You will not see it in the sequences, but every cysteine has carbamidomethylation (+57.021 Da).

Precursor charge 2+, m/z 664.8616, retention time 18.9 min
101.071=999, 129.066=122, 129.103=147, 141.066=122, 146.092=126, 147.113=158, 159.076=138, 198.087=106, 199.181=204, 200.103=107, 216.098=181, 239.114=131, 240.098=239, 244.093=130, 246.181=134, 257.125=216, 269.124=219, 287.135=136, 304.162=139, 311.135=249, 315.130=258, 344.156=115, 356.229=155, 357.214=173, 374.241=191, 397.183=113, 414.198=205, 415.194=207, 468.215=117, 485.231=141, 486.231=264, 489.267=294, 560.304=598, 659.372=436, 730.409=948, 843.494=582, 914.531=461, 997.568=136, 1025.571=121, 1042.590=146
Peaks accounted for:
- 147.113: y1 +K
- 246.181: y2 +V
- 374.241: y3 +Q
- 489.267: y4 +D
- 560.304: y5 +A
- 659.372: y6 +V
- 730.409: y7 +A
- 843.494: y8 +I
- 914.531: y9 +A
- 1042.590: y10 +Q
- 159.076: b2 +AS
- 287.135: b3 +Q
- 415.194: b4 +Q
- 486.231: b5 +A
- 129.103: y1-H2O
- 356.229: y3-H2O
- 357.214: y3-NH3
- 1025.571: y10-NH3
- 141.066: b2-H2O
- 269.124: b3-H2O
- 397.183: b4-H2O
- 468.215: b5-H2O
- 198.087: internal SQ-H2O
- 200.103: internal QA
- 216.098: internal SQ
- 244.093: internal DQ
- 257.125: internal QQ
- 315.130: internal ADQ
- 344.156: internal SQQ
- 414.198: internal VADQ
- 101.071: Imm-Q
Proposed sequence: ASQQAIAVADQVK
Reliability: 0.99
Mods: none
Chemical formula: C56H97N17O20
Theoretical neutral mass: 1327.7096 Da
Intensity explained: 85%
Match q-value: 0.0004
Measured neutral mass: 1327.709 Da
Stretches of unproven order: A1-S2

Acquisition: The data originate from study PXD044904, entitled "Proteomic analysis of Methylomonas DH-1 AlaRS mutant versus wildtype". The sample derives from Methylomonas sp. Conditions of this sample: strain: DH-1; material: cells; medium: nitrate mineral salts medium with 20% methane. Protease: trypsin. Instrument = Q Exactive Plus; fragmentation = HCD.